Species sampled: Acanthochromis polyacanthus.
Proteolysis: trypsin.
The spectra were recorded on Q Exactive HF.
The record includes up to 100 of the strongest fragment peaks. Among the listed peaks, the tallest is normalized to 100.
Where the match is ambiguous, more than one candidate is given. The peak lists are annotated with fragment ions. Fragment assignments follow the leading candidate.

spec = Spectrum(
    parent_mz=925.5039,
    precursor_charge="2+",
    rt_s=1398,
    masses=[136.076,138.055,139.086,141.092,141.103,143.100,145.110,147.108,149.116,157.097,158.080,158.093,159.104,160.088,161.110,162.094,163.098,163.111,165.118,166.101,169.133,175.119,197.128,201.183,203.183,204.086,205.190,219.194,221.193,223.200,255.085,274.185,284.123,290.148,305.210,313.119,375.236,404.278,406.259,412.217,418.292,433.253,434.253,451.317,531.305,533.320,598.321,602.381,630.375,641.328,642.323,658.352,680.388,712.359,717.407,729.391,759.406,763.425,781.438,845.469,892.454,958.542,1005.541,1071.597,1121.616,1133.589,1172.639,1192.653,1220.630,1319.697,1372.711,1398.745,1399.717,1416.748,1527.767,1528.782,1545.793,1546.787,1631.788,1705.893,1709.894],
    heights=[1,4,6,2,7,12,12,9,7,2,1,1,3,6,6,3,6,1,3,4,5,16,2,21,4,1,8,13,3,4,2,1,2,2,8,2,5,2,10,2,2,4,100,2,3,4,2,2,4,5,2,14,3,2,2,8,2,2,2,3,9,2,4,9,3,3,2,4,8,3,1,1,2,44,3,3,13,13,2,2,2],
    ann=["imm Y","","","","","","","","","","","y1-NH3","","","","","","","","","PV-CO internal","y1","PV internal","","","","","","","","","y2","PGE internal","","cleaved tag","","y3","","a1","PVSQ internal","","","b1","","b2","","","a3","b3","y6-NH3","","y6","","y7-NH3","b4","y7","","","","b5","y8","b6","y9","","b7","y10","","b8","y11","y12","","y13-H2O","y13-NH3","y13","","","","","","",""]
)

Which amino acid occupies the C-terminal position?
R (arginine).

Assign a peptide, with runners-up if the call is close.
  [+304.2054]-EPVSQLYAPGETVR | secure, 99%

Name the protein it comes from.
Neural cell adhesion molecule L1 (A0A3Q1G2H4), residues 356 to 369 (shared; other genes: 2).

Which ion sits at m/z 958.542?
The peak at m/z 958.542 is the ion b6, which here means the first 6 residues (EPVSQL), charge 1+.